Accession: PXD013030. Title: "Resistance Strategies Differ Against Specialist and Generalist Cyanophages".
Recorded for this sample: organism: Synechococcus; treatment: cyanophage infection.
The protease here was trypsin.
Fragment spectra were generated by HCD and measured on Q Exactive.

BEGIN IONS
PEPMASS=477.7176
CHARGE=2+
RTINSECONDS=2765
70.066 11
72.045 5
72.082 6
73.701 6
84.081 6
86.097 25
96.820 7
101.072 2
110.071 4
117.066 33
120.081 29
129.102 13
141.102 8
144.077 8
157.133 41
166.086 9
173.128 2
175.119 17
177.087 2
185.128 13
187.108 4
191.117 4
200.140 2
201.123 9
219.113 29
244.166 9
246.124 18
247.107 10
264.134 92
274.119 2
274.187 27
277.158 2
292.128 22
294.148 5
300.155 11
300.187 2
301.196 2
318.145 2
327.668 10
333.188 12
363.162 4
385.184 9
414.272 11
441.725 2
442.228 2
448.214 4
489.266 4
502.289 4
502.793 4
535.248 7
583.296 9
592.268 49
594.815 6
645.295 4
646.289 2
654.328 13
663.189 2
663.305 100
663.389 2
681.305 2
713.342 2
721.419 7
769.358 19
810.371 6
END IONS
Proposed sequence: (+57.02)-SFAGSDSAR
Estimated probability: 0.75
Precursor neutral mass: 953.421 Da
Fragment annotation: 175.119 (y1), 333.188 (y3), 448.214 (y4), 535.248 (y5), 592.268 (y6), 663.305 (y7), 810.371 (y8), 292.128 (b2), 363.162 (b3), 645.295 (y7-H2O), 274.119 (b2-H2O), 117.066 (a1), 264.134 (a2), 191.117 (internal-FA-CO), 219.113 (internal-FA), 120.081 (immonium F)